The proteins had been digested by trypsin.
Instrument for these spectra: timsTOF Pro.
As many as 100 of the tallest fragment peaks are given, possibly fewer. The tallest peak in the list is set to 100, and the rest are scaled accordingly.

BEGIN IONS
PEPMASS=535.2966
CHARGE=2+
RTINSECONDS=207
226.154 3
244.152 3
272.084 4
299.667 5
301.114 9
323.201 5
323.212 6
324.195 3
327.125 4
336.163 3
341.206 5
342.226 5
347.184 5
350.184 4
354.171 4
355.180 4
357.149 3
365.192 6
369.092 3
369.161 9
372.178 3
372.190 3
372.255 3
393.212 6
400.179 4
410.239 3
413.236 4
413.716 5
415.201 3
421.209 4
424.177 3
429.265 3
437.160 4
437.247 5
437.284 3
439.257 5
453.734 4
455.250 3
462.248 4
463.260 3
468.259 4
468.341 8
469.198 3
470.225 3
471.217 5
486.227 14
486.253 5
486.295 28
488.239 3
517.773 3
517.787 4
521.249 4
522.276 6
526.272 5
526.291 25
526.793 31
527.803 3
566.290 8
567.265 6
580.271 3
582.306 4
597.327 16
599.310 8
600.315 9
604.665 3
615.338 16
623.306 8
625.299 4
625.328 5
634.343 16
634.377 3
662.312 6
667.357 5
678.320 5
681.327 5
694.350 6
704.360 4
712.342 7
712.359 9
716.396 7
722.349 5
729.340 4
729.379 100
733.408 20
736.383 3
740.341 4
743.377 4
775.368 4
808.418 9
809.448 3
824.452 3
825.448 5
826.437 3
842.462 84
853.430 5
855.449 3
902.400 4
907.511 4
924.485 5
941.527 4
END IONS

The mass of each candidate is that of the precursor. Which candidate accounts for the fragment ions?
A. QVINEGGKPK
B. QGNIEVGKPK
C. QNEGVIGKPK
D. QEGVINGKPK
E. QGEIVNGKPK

A

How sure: 0.99
Annotation:
* 226.154 = y2-H2O
* 323.201 = b3-H2O
* 365.192 = y7++
* 372.255 = y3
* 413.716 = b8++
* 437.247 = b4-H2O
* 453.734 = b9-NH3++
* 455.250 = b4
* 462.248 = b9++
* 486.295 = y5
* 526.291 = prec-H2O++
* 526.793 = prec-H2O++ isotope
* 566.290 = b5-H2O
* 567.265 = b5-NH3
* 597.327 = y6-H2O
* 615.338 = y6
* 623.306 = b6-H2O
* 712.359 = y7-NH3
* 729.379 = y7
* 808.418 = b8-H2O
* 824.452 = y8-H2O
* 825.448 = y8-NH3
* 826.437 = b8
* 842.462 = y8
* 941.527 = y9